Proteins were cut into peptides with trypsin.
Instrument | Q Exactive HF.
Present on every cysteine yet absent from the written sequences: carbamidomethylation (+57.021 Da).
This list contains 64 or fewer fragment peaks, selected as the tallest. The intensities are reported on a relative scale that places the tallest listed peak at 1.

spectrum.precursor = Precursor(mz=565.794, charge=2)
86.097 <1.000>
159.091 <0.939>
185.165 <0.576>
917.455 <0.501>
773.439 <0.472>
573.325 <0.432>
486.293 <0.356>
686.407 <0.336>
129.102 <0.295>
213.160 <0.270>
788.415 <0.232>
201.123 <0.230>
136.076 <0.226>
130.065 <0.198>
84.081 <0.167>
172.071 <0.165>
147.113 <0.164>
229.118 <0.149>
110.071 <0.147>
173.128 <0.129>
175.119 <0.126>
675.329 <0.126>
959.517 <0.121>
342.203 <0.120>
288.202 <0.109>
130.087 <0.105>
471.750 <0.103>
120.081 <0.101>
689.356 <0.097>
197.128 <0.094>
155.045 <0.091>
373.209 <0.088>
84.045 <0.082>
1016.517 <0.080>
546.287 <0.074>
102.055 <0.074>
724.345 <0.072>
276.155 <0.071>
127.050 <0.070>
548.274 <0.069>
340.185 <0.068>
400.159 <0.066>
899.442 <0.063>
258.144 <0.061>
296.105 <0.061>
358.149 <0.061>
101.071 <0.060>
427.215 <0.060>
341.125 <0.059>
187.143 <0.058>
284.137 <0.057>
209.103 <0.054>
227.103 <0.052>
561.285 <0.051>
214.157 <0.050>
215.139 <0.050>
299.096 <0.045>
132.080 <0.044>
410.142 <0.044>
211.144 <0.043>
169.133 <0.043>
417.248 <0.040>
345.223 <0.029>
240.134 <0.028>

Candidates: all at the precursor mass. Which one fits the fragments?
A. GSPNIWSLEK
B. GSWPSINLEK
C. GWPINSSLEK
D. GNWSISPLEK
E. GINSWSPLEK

D
Matching b and y ions: 2 for A, 2 for B, 2 for C, 9 for D and 4 for E.

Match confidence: confident, 99%
Assignments:
- 147.113: y1
- 276.155: y2
- 486.293: y4
- 573.325: y5
- 686.407: y6
- 773.439: y7
- 959.517: y8
- 172.071: b2
- 358.149: b3
- 129.102: y1-H2O
- 130.087: y1-NH3
- 258.144: y2-H2O
- 471.750: y8-NH3(2+)
- 155.045: b2-NH3
- 341.125: b3-NH3
- 724.345: b7-H2O
- 173.128: int. SI-CO
- 201.123: int. SI
- 211.144: int. PL
- 340.185: int. PLE
- 427.215: int. SPLE
- 84.045: imm E-H2O
- 84.081: imm K-NH3
- 86.097: imm L/I
- 102.055: imm E
- 159.091: imm W
Probably co-isolated: IVELEEELR/2 at m/z 565.31, with y1 175.119, b2 213.160, y2 288.202, b3 342.203, y3 417.248, y4 546.287, y5 675.329, y6 788.415, y7 917.455, y8 1016.517